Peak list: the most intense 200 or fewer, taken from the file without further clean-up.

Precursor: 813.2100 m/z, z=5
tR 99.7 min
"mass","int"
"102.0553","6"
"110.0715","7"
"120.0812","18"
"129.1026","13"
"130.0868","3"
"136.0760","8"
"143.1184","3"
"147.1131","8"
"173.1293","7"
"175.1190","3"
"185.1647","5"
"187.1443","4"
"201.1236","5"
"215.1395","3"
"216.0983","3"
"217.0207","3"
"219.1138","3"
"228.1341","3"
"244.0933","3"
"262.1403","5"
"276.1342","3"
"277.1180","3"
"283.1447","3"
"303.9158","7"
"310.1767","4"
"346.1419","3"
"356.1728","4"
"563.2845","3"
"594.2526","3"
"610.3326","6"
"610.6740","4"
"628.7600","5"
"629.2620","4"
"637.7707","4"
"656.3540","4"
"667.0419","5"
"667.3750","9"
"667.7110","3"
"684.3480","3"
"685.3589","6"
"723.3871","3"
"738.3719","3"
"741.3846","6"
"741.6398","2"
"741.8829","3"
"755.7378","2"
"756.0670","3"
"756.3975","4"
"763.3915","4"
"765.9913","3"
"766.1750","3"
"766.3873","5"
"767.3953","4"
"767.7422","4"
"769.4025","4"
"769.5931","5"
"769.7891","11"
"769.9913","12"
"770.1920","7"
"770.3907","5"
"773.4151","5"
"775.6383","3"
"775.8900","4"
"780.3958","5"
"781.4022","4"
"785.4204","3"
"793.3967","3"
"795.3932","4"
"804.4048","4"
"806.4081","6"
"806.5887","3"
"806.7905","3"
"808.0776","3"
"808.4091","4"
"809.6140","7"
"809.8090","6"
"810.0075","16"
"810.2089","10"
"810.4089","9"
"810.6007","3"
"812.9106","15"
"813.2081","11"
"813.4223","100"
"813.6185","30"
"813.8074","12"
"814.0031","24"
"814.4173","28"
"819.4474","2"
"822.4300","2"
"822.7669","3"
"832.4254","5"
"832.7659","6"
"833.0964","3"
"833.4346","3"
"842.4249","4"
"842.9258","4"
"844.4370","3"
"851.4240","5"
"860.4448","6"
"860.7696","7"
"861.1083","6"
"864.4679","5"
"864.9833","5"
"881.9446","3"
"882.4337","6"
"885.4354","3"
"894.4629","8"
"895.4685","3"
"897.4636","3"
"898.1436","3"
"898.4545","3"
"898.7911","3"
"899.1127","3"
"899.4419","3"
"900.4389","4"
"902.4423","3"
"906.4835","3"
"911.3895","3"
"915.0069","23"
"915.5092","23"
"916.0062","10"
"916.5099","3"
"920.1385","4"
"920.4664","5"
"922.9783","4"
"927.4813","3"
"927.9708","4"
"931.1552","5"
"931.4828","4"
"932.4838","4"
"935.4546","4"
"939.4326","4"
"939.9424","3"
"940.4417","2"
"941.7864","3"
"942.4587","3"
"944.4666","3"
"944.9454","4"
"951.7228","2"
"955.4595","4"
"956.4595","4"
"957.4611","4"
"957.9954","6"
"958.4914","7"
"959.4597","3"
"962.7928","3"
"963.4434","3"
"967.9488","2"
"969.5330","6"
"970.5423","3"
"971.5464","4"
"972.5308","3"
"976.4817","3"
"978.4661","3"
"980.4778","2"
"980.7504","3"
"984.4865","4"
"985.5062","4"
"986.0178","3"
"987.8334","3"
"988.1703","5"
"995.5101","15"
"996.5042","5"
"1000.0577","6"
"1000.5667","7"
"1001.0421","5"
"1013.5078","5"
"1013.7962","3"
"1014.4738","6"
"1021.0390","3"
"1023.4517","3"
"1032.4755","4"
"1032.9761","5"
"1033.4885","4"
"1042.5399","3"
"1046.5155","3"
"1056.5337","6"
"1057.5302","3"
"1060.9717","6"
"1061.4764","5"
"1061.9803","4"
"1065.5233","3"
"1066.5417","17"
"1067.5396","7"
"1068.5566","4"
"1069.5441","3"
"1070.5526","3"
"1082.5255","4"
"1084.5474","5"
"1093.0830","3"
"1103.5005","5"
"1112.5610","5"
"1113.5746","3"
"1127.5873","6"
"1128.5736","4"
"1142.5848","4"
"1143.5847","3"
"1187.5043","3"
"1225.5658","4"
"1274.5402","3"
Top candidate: FAHTNIESLVKEYDDN[+0.9840]GEGITIFRPLHLANKFEDK
Confidence: 85%
Mods: deamidation on N16; Theoretical neutral mass: 4061.0171 Da; Precursor mass error: -0.8 ppm; Intensity explained: 35%; Bonds covered: 18 of 34; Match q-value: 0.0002; From protein: Protein disulfide-isomerase A3 (Pdia3, P27773); Location: 184-218; Taxon: Mus musculus; Observed mass: 4061.014 Da
Ion assignments: imm(E) at 102.0553, imm(H) at 110.0715, imm(F) at 120.0812, y1-18 at 129.1026, y1-17 at 130.0868, imm(Y) at 136.0760, y1 at 147.1131, b2 at 219.1138, GEG internal at 244.0933, y2 at 262.1403, b3 at 356.1728, y15^3 at 610.3326, y11^2 at 656.3540, y17^3 at 667.0419, y17^3 isotope at 667.3750, y17^3 2nd isotope at 667.7110, b6 at 684.3480, b12^2 at 685.3589, y33^5 at 769.5931, y33^5 isotope at 769.7891, y33^5 2nd isotope at 769.9913, y33^5 3rd isotope at 770.1920, y6 at 780.3958, y6 isotope at 781.4022, b7-18 at 795.3932, precursor-18^5 at 809.6140, precursor-17^5 at 809.8090, precursor-17^5 isotope at 810.0075, precursor-17^5 2nd isotope at 810.2089, precursor-17^5 3rd isotope at 810.4089, precursor^5 at 813.2081, y7 at 851.4240, y14^2 at 864.4679, y23^3 at 898.4545, y23^3 isotope at 898.7911, y15-17^2 at 906.4835, y15^2 at 915.0069, y15^2 isotope at 915.5092, y15^2 2nd isotope at 916.0062, y15^2 3rd isotope at 916.5099, b16^2 at 939.4326, b16^2 isotope at 939.9424, b16^2 2nd isotope at 940.4417, b17^2 at 967.9488, y16^2 at 971.5464, a9 at 985.5062, b26^3 at 987.8334, b26^3 isotope at 988.1703, b9-18 at 995.5101, y17^2 at 1000.0577, y17^2 isotope at 1000.5667, b9 at 1013.5078, b18-18^2 at 1023.4517, b18^2 at 1032.4755, b18^2 isotope at 1032.9761, b19^2 at 1060.9717, b19^2 isotope at 1061.4764, b19^2 2nd isotope at 1061.9803, y9-17 at 1084.5474, y19^2 at 1093.0830, b10 at 1112.5610

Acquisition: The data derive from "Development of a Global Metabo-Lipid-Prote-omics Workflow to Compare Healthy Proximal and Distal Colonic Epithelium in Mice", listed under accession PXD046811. organism=Mus musculus. Recorded for this sample: genotype: wild type; health: healthy. Digested with trypsin. MS/MS on Q Exactive HF-X, fragmentation by HCD.